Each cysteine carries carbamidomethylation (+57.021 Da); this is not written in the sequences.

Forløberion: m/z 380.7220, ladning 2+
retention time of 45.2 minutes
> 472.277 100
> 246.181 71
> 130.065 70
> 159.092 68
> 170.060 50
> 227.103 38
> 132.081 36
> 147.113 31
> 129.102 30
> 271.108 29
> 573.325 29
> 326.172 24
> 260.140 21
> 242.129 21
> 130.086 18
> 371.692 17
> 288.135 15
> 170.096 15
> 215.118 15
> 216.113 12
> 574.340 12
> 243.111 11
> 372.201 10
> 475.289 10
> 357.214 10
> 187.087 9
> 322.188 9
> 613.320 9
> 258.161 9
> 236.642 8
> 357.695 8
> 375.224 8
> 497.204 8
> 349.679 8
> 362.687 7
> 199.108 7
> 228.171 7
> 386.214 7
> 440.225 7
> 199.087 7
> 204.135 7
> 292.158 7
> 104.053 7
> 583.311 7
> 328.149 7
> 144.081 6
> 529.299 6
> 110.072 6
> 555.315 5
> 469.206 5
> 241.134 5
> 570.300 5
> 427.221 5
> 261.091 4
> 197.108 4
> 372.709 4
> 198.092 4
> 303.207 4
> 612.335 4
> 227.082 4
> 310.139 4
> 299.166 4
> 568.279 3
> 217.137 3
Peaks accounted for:
129.102	y1-H2O
130.086	y1-NH3
147.113	y1
159.092	Imm-W
204.135	y2
258.161	a2
303.207	y3
357.214	y4-NH3
372.201	precursor-NH3^2
440.225	b4-H2O
475.289	y5
Leading candidate: WVTAVGK
Certainty: 0.75
Also possible: SVTPEVK at M+1 - 0.15; another sequence or form - 0.10
Observed mass: 759.429 Da

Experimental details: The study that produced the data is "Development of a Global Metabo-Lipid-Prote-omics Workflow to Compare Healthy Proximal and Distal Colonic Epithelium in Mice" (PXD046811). Sample origin: Mus musculus. Sample details: genotype: wild type; health: healthy. Protease: trypsin. These are HCD spectra acquired on Q Exactive HF-X.